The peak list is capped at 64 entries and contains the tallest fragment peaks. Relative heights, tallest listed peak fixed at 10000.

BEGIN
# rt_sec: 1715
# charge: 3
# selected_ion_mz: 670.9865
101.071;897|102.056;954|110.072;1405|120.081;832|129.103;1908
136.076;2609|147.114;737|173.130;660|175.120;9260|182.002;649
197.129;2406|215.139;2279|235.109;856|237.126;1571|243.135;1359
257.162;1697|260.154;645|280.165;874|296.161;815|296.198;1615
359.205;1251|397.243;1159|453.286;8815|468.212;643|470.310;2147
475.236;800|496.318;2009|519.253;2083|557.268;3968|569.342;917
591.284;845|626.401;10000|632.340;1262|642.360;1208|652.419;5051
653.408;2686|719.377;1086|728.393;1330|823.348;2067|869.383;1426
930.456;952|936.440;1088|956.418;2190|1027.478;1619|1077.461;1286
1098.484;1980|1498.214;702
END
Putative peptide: KESSFDELQNNSISQER
P(correct): 90%
PTMs: none
Chemical formula: C82H131N25O34
Calculated mass: 2009.9290 Da
Intensity explained: 21%
From protein: ATP-dependent DNA helicase PIF1 (PIF1, P07271)
Location: 167-183
Taxon: Saccharomyces cerevisiae
Neutral mass: 2009.938 Da
Order not shown by the fragments: K1-E7, Q9-N11, S14-E16
What each peak is: {"101.071": "Imm-Q", "102.056": "Imm-E", "120.081": "Imm-F", "175.120": "y1", "519.253": "y4", "632.340": "y5", "719.377": "y6", "823.348": "b7", "936.440": "b8"}

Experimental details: Material from Saccharomyces cerevisiae was analysed. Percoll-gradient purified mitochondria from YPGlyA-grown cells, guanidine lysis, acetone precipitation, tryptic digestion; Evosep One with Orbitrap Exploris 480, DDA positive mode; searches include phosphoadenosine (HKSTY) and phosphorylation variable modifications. Sample details: material: mitochondria; genotype: fmp40 deletion; method: Orbitrap Exploris 480, DDA positive mode. The proteins underwent trypsin digestion. The experiment used HCD for fragmentation.